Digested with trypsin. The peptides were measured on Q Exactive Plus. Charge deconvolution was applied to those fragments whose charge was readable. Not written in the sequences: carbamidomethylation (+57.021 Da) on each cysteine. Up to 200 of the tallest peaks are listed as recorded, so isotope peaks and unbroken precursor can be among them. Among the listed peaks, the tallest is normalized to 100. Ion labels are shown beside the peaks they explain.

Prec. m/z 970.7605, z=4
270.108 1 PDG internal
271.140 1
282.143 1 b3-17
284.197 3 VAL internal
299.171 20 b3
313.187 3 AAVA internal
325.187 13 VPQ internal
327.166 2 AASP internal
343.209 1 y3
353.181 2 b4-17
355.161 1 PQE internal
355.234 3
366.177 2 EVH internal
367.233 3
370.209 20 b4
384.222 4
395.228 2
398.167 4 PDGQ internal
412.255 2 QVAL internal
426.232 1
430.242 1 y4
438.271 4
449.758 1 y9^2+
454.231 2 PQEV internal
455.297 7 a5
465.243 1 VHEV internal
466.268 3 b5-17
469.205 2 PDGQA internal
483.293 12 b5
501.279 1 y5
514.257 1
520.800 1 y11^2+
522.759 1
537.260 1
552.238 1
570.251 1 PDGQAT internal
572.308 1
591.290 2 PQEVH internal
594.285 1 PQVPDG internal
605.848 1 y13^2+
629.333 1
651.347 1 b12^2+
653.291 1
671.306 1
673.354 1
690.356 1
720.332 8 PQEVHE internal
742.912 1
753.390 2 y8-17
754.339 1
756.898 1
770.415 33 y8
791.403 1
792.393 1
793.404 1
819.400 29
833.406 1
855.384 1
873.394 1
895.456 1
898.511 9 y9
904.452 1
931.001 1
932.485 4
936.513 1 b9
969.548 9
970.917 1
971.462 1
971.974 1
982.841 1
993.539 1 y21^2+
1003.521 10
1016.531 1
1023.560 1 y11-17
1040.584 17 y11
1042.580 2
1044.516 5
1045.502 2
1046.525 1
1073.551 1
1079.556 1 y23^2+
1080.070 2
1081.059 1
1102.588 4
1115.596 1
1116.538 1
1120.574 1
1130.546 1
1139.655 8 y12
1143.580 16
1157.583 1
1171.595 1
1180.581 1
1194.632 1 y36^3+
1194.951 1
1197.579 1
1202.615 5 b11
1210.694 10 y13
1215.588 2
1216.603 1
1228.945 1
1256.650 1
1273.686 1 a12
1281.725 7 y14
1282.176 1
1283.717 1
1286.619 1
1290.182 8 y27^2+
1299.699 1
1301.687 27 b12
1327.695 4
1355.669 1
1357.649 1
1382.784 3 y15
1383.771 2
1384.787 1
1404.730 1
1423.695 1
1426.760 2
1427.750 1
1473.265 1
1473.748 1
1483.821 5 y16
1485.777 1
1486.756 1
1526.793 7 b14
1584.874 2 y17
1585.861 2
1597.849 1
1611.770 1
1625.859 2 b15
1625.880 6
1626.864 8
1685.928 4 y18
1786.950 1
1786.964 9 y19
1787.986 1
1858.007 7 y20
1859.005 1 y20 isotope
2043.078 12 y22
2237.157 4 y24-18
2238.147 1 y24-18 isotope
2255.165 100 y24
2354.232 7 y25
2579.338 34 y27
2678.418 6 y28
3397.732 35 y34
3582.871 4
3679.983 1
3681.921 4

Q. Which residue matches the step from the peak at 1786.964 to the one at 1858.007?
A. The two peaks differ by 71.043; this matches alanine (A), residue mass 71.037.

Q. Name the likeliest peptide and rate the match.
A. AQVALPQEVHEVPQVPDGQATTTTTAAVAAKPTAASPAR, firm

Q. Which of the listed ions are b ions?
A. b3, b4, b5, b9, b11, b12, b14 and b15.

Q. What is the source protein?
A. Uncharacterized protein (NVIE_004690, A0A060HH37), residues 68 to 106.

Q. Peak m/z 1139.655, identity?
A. m/z 1139.655 represents y12, namely the last 12 residues (VAAKPTAASPAR), charge 1+.